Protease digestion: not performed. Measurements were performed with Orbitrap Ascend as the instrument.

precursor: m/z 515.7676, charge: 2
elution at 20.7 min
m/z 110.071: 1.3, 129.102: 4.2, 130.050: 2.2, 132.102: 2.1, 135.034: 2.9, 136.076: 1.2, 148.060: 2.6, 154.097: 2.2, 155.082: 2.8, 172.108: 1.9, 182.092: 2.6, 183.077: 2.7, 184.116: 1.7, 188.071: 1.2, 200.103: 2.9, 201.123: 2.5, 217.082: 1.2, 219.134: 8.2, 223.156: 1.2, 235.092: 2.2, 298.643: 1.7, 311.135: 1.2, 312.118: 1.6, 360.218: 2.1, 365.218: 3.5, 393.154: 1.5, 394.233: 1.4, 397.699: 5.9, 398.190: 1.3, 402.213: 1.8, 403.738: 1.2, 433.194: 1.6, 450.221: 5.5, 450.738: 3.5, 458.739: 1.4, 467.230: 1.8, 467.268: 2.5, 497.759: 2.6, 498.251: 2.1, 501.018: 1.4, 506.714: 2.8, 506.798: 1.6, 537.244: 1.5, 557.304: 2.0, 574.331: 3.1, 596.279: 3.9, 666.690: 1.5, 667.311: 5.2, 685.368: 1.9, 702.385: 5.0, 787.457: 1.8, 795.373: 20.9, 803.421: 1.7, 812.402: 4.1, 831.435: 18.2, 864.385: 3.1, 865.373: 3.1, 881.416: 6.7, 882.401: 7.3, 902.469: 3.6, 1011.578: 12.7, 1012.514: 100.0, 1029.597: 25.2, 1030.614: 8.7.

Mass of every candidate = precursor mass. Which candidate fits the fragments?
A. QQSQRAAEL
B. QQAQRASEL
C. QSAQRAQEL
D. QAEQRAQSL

Answer D: QAEQRAQSL.

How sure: near certain, 99%
Matched peaks:
y1 132.102
a2 172.108
b2-H2O 182.092
b2-NH3 183.077
b2 200.103
y2-H2O 201.123
y2 219.134
b5-NH3^2 298.643
b3-H2O 311.135
b3-NH3 312.118
b7-H2O^2 397.699
b7-NH3^2 398.190
b8^2 450.221
y5-NH3 557.304
y5 574.331
b5-NH3 596.279
b6-NH3 667.311
y6-NH3 685.368
y6 702.385
b7-NH3 795.373
b7 812.402
y7 831.435
b8-H2O 881.416
b8-NH3 882.401
y8 902.469